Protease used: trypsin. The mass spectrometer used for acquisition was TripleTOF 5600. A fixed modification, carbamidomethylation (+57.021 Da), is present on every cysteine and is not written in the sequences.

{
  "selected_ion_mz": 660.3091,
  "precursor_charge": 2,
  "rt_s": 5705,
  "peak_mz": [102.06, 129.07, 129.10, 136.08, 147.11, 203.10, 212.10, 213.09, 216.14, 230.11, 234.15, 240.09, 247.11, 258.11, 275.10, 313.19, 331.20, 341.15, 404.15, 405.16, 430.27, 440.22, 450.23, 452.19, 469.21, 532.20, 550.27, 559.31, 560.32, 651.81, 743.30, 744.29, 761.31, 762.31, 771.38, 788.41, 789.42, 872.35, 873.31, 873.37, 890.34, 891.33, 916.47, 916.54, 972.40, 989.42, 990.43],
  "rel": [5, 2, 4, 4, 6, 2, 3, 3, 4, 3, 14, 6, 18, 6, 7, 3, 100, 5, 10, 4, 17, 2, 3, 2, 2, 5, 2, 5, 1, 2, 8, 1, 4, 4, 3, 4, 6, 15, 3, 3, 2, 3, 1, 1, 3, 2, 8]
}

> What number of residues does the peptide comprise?
The peptide is 11 residues long.

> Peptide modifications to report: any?
Yes, it carries cyclisation to pyroglutamate on the N-terminus.

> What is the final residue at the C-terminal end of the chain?
K, that is, lysine.

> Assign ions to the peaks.
m/z 147.11: y1 +K
m/z 234.15: y2 +S
m/z 331.20: y3 +P
m/z 430.27: y4 +V
m/z 559.31: y5 +E
m/z 788.41: y7 +QT
m/z 916.47: y8 +Q
m/z 275.10: b2 +(-17.03)-QY
m/z 404.15: b3 +E
m/z 532.20: b4 +Q
m/z 761.31: b6 +QT
m/z 890.34: b7 +E
m/z 989.42: b8 +V
m/z 129.10: y1-H2O
m/z 216.14: y2-H2O
m/z 313.19: y3-H2O
m/z 771.38: y7-NH3
m/z 450.23: y8-NH3(2+)
m/z 743.30: b6-H2O
m/z 744.29: b6-NH3
m/z 872.35: b7-H2O
m/z 873.31: b7-NH3
m/z 972.40: b8-NH3
m/z 247.11: a2
m/z 212.10: QT-H2O internal
m/z 230.11: QT internal
m/z 258.11: EQ internal

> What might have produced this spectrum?
(-17.03)-QYEQQTEVPSK [confident]

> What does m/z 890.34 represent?
Assignment for m/z 890.34: b7, i.e. the first 7 residues (QYEQQTE), charge 1+.

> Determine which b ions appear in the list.
b2, b3, b4, b6, b7 and b8.

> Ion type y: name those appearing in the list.
y1, y2, y3, y4, y5, y7 and y8.